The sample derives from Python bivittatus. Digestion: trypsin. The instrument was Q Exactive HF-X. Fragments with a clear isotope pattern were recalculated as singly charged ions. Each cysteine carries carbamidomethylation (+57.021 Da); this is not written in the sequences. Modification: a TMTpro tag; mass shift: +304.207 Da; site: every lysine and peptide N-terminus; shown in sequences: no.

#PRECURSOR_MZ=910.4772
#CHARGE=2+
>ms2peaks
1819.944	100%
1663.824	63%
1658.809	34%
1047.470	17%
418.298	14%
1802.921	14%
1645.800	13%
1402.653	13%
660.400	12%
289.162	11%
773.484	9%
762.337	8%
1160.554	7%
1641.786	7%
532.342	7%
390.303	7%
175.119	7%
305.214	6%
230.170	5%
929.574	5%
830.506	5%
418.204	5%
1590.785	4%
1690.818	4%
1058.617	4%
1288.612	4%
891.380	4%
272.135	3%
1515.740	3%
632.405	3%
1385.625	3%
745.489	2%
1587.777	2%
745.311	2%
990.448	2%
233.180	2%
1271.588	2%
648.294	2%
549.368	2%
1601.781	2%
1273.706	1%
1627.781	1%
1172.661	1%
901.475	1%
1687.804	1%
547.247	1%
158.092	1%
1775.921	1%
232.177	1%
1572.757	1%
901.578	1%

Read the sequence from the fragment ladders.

The precursor, m/z 910.4772 with charge state 2+, has neutral mass 1818.940 Da.

y ladder, read from the C-terminal end, beginning with water plus a proton (19.018):
y1 175.119: +156.101 = R
y2 289.162: +114.043 = N
y3 418.204: +129.042 = E
y4 547.247: +129.043 = E
y5 648.294: +101.047 = T
y6 762.337: +114.043 = N
y7 891.380: +129.043 = E
y8 990.448: +99.068 = V
y9 1047.470: +57.022 = G
y10 1160.554: +113.084 = L/I
y11 1288.612: +128.058 = Q
y12 1402.653: +114.041 = N
Going from the last y ion to the whole peptide (MH+): 417.29 = L/I with the terminal +304.21

The b ladder begins at 1.007 (a proton) and is read from the N-terminus:
b1 418.298: +417.291 = L/I with the terminal +304.21
b2 532.342: +114.044 = N
b3 660.400: +128.058 = Q
b4 773.484: +113.084 = L/I
b5 830.506: +57.022 = G
b6 929.574: +99.068 = V
b7 1058.617: +129.043 = E
b8 1172.661: +114.044 = N
b9 1273.706: +101.045 = T

Matched peptide: LNQIGVENTEENR. Calculated mass: 1818.940 Da. The steps do not tell L from I, so the letters chosen there are not shown by the ladders.

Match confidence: confident
Fragment assignments:
1819.944 precursor
1047.470 y9
418.298 b1
1402.653 y12
660.400 b3
289.162 y2
773.484 b4
762.337 y6
1160.554 y10
532.342 b2
390.303 a1
175.119 y1
305.214 cleaved tag
929.574 b6
830.506 b5
418.204 y3
1058.617 b7
1288.612 y11
891.380 y7
272.135 y2-NH3
632.405 a3
1385.625 y12-NH3
745.489 a4
745.311 y6-NH3
990.448 y8
1271.588 y11-NH3
648.294 y5
1273.706 b9
1172.661 b8
901.475 precursor-H2O(2+)
547.247 y4
158.092 y1-NH3
901.578 a6